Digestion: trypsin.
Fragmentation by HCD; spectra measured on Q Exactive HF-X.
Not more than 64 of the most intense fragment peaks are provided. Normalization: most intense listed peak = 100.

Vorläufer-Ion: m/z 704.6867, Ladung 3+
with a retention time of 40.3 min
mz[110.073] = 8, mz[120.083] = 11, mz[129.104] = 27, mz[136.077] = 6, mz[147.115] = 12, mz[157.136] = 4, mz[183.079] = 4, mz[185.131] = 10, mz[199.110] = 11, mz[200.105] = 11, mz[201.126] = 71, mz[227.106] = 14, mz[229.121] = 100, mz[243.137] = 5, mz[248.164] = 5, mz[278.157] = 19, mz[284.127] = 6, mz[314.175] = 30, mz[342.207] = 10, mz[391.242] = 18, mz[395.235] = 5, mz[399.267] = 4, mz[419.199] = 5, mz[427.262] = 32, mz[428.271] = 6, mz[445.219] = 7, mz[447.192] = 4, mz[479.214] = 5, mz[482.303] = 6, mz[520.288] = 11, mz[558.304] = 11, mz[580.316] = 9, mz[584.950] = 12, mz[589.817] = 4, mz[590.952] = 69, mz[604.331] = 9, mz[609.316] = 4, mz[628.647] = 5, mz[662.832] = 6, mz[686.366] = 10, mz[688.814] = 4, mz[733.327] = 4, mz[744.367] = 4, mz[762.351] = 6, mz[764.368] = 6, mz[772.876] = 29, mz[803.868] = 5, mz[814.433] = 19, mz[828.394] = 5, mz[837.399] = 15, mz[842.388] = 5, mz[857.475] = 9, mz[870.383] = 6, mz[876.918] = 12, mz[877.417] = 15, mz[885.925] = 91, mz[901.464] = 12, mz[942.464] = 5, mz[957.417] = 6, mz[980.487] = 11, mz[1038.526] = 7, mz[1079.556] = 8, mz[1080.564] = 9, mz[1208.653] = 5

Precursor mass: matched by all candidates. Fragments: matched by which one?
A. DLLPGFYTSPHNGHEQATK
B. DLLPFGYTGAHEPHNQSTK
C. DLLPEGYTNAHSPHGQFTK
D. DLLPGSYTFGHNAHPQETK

Answer: C
Matched b and y ions per candidate: 7 for A, 7 for B, 15 for C and 7 for D.

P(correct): 0.99
Fragment ions: 110.07 [immonium H], 120.08 [immonium F], 129.10 [y1-H2O], 136.08 [immonium Y], 147.12 [y1], 199.11 [int(PE-CO)], 201.13 [a2], 227.11 [int(PE)], 229.12 [b2], 248.16 [y2], 284.13 [int(PEG)], 342.21 [b3], 395.24 [y3], 447.19 [int(PEGY)], 580.32 [y5], 590.95 [y16^3], 628.65 [y17^3], 662.83 [y12^2], 744.37 [y13^2], 764.37 [y14-NH3^2], 772.88 [y14^2], 814.43 [y7], 828.39 [y15-H2O^2], 837.40 [y15^2], 876.92 [y16-H2O^2], 877.42 [y16-NH3^2], 885.93 [y16^2], 901.46 [y8], 942.46 [y17^2], 1038.53 [y9]